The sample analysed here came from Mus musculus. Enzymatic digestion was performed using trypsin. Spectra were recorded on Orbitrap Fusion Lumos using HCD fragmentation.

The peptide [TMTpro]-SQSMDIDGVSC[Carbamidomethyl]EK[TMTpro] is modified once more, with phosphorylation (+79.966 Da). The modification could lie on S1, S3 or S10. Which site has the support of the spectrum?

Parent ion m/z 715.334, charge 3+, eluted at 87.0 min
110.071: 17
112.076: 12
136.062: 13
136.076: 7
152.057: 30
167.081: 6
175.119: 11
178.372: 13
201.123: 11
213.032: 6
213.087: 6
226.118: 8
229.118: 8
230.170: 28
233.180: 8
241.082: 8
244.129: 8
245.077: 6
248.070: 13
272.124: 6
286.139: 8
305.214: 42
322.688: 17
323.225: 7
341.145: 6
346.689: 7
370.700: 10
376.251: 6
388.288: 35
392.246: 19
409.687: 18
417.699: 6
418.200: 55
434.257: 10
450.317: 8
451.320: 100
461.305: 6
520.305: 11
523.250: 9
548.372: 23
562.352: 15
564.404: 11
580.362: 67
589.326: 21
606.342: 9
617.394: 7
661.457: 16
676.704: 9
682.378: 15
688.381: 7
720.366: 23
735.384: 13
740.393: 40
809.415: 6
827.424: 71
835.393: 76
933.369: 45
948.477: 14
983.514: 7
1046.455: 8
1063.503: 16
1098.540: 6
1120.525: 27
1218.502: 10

The peptide is [TMTpro]-SQS[Phospho]MDIDGVSC[Carbamidomethyl]EK[TMTpro], with the modification on S3. The evidence from b1+ at 392.246 and b2+ at 520.305 fits S3 and not S1. Take y4+ at 827.424, b5+ at 933.369 and b8+ at 1218.502: this evidence fits S3 and not S10.

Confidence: very strong
Identified fragments: y1+ 451.320, y2+ 580.362, y3+ 740.393, y3++ 370.700, y4+ 827.424, y6+ 983.514, y7+ 1098.540, b1+ 392.246, b2+ 520.305, b5+ 933.369, b6+ 1046.455, b8+ 1218.502, y2-H2O+ 562.352, y4-H2O+ 809.415, b3-H3PO4+ 589.326, b4-H3PO4+ 720.366, b5-H3PO4+ 835.393, b6-H3PO4+ 948.477, b7-H3PO4+ 1063.503, b8-H3PO4+ 1120.525, internal DI-CO 201.123, internal GVS-H2O 226.118, internal DI 229.118, internal GVS 244.129, internal SC[Carbamidomethyl] 248.070, internal DGV 272.124, internal IDG 286.139, tag ion 305.214